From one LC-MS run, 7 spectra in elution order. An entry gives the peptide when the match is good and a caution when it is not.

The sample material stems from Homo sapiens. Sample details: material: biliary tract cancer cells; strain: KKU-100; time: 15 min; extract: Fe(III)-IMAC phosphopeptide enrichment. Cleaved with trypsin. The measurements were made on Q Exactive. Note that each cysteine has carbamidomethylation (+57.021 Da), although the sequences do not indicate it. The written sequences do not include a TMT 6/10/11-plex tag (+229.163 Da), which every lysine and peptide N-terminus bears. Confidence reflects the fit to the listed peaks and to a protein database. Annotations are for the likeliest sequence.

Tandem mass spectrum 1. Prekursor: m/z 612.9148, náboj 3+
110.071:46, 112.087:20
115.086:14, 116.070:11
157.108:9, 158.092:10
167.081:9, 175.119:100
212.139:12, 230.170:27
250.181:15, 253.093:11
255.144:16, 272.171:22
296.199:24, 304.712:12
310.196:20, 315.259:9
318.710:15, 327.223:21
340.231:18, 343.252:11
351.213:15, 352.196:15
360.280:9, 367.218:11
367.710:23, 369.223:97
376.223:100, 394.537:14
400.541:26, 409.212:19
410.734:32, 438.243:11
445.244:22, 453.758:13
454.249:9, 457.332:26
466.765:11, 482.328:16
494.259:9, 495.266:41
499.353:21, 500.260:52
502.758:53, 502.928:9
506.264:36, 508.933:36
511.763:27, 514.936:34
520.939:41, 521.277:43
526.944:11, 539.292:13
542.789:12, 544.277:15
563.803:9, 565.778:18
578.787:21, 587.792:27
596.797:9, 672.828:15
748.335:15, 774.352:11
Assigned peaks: b4++ at 376.223, y1 at 175.119, y3 at 369.223, imm(H) at 110.071, b5-H3PO4++ at 410.734, b7-H3PO4++ at 511.763, whole tag at 230.170, b4-NH3++ at 367.710, y2 at 272.171, b2 at 499.353, b3-NH3++ at 310.196, imm(R-NH3) at 112.087, b2-NH3 at 482.328, y2-NH3 at 255.144, y3-H2O at 351.213, b3++ at 318.710, y3-NH3 at 352.196, b2++ at 250.181, b4-H2O++ at 367.218, b1 at 343.252, y4-H3PO4 at 438.243, int. HD at 253.093, y1-NH3 at 158.092, a1 at 315.259, y1-H2O at 157.108, b6-H3PO4++ at 454.249
Top candidate: IRHDS[+79.9663]SDT[+79.9663]S[+79.9663]PPR
Match probability: 55%
Close rivals: IRHDS[+79.9663]S[+79.9663]DTS[+79.9663]PPR (35%); IRHDSS[+79.9663]DT[+79.9663]S[+79.9663]PPR (5%)

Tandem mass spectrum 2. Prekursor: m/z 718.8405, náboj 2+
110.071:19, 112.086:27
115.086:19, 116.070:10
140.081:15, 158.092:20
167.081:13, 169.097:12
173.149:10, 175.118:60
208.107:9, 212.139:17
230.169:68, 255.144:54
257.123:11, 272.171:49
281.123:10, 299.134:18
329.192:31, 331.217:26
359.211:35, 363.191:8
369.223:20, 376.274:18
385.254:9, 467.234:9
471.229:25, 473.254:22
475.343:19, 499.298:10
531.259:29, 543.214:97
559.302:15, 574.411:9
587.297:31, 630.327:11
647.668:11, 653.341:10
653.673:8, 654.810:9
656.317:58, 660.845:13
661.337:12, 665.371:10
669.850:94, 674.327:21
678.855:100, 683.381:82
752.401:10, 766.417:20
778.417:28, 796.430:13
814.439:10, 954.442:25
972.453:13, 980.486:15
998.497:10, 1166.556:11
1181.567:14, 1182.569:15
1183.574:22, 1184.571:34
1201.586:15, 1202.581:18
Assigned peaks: precursor-H3PO4++ at 669.850, y6 at 683.381, whole tag at 230.169, y1 at 175.118, b4-H3PO4 at 656.317, y2-NH3 at 255.144, y2 at 272.171, b1 at 359.211, b3 at 587.297, imm(R-NH3) at 112.086, a1 at 331.217, b7-H3PO4 at 954.442, b2 at 473.254, y1-NH3 at 158.092, int. PSN at 299.134, y9-H3PO4 at 980.486, a3 at 559.302, int. PSN-H2O at 281.123, y6-H2O at 665.371, y7-H3PO4 at 752.401, y4 at 499.298, y3 at 385.254
Top candidate: ENNS[+79.9663]PSNLPR
Match probability: 95%
Close rivals: none

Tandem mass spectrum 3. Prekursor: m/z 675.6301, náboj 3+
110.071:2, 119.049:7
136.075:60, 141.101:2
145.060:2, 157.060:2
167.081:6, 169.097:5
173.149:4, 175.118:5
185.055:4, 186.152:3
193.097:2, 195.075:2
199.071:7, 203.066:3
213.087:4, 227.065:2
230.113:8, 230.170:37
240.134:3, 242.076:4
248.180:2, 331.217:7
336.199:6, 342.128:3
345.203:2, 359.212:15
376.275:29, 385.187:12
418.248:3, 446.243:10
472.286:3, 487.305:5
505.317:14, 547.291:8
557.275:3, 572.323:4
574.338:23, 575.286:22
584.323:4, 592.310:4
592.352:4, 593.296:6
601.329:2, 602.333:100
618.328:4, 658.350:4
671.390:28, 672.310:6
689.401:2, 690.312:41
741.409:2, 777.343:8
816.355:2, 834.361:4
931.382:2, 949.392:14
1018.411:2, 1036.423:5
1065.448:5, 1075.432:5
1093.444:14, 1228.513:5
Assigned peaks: imm(Y) at 136.075, b4 at 690.312, whole tag at 230.170, y1 at 376.275, y4-H2O at 671.390, y3-H2O at 574.338, b3 at 575.286, b1 at 359.212, y2 at 505.317, b2 at 446.243, a3 at 547.291, a1 at 331.217, y4-H2O++ at 336.199, y2-H2O at 487.305, b9-H3PO4 at 1075.432, y3 at 592.352, int. DS-H2O at 185.055, b3-H2O at 557.275, a2 at 418.248, int. DS at 203.066, b6-H3PO4 at 816.355, b7-H3PO4 at 931.382, y4++ at 345.203, y4 at 689.401, b8-H3PO4 at 1018.411, int. SG at 145.060
Top candidate: ESEN[+0.9840]S[+79.9663]GDSGYPSEK
Match probability: 75%
Close rivals: none

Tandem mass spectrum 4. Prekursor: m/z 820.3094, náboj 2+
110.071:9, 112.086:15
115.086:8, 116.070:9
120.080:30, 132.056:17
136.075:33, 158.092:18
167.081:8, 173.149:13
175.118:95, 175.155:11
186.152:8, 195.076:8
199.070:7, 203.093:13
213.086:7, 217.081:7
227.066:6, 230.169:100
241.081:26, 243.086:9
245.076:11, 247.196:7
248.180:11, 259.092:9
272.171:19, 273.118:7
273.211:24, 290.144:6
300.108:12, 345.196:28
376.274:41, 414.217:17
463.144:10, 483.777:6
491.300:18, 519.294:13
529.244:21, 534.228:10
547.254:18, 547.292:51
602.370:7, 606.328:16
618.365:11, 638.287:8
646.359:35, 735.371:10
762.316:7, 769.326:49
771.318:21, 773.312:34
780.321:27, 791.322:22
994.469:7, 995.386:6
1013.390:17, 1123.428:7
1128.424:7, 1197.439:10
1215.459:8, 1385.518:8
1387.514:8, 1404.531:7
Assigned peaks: whole tag at 230.169, y1 at 175.118, y6 at 769.326, b5-H3PO4 at 773.312, imm(F) at 120.080, b1 at 345.196, b3-H3PO4 at 529.244, precursor-H3PO4++ at 771.318, y1-NH3 at 158.092, b2-H3PO4 at 414.217, y8 at 1013.390, imm(R-NH3) at 112.086, y10-H3PO4 at 1197.439, int. EDMS at 463.144, y4-NH3 at 534.228, y5 at 638.287, y2-NH3 at 273.118, y9 at 1128.424, y8-H2O at 995.386, y2 at 290.144
Top candidate: DS[+79.9663]DEDMSNFDR
Match probability: 99%
Close rivals: none

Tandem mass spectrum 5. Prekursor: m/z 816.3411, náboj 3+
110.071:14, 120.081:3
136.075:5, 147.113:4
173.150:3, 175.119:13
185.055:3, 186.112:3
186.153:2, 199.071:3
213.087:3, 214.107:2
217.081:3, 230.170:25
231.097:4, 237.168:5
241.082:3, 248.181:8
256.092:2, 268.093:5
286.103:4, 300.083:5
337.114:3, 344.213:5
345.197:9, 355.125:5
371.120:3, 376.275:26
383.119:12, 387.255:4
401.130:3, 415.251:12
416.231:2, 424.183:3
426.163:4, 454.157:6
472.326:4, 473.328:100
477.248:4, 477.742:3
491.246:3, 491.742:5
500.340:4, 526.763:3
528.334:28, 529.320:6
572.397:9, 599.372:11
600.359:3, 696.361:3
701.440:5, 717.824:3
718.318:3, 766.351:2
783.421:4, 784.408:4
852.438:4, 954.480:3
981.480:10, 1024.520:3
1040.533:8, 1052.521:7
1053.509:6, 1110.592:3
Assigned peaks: y2 at 473.328, b3 at 528.334, y1 at 376.275, whole tag at 230.170, b2 at 415.251, b4 at 599.372, y3 at 572.397, b1 at 344.213, y4 at 701.440, y2++ at 237.168, b6-H3PO4 at 783.421, a3 at 500.340, int. TE at 231.097, a2 at 387.255, int. DT-H2O at 199.071, int. DT at 217.081, int. TE-H2O at 213.087
Top candidate: NAIAS[+79.9663]DS[+79.9663]EADS[+79.9663]DTEVPK
Match probability: 45%
Close rivals: NAIAS[+79.9663]DSEADS[+79.9663]DT[+79.9663]EVPK (25%); NAIAS[+79.9663]DS[+79.9663]EADSDT[+79.9663]EVPK (15%); NAIASDS[+79.9663]EADS[+79.9663]DT[+79.9663]EVPK (10%)

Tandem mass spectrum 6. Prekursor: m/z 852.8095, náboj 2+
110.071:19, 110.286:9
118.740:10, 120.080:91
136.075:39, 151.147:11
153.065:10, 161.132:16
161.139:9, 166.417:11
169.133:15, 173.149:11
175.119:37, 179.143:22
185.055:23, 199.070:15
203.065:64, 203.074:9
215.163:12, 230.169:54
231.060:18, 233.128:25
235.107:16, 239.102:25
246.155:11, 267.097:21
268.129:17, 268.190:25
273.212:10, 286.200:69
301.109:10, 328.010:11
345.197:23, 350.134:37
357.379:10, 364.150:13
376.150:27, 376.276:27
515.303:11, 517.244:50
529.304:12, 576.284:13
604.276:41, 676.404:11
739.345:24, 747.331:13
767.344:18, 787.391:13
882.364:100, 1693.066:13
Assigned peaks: b6 at 882.364, imm(F) at 120.080, y2-H3PO4 at 203.065, whole tag at 230.169, b3 at 517.244, b4 at 604.276, imm(Y) at 136.075, y3-H3PO4 at 350.134, int. YDP at 376.150, a5 at 739.345, b1 at 345.197, b5 at 767.344, a4 at 576.284
Top candidate: DGDSYDPYDFS[+79.9663]D
Match probability: 55%
Close rivals: none

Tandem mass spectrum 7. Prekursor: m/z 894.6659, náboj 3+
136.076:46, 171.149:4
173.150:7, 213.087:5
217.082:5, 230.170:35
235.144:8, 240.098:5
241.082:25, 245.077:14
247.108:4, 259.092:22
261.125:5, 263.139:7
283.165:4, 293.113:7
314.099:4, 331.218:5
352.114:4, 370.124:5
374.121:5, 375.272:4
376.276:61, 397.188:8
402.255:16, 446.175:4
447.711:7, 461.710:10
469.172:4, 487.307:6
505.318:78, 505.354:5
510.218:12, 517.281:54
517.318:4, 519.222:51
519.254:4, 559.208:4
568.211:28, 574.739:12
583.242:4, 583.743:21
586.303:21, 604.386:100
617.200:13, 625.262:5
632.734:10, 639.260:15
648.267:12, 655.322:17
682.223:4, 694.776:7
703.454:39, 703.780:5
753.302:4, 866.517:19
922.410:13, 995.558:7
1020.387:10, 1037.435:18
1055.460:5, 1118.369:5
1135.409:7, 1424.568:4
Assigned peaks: y3 at 604.386, y2 at 505.318, y1 at 376.276, b3 at 517.281, imm(Y) at 136.076, y4 at 703.454, whole tag at 230.170, int. EE-H2O at 241.082, int. EE at 259.092, b4-H3PO4 at 586.303, y5 at 866.517, b2 at 402.255, int. ED at 245.077, int. YV-CO at 235.144, int. YV at 263.139, y6 at 995.558, int. EY at 293.113, y2-H2O at 487.307, b1 at 331.218, int. EDE at 374.121, int. ED-CO at 217.082, b5-H3PO4 at 753.302
Top candidate: TADS[+79.9663]S[+79.9663]S[+79.9663]S[+79.9663]EDEEEYVVEK
Match probability: 98%
Close rivals: none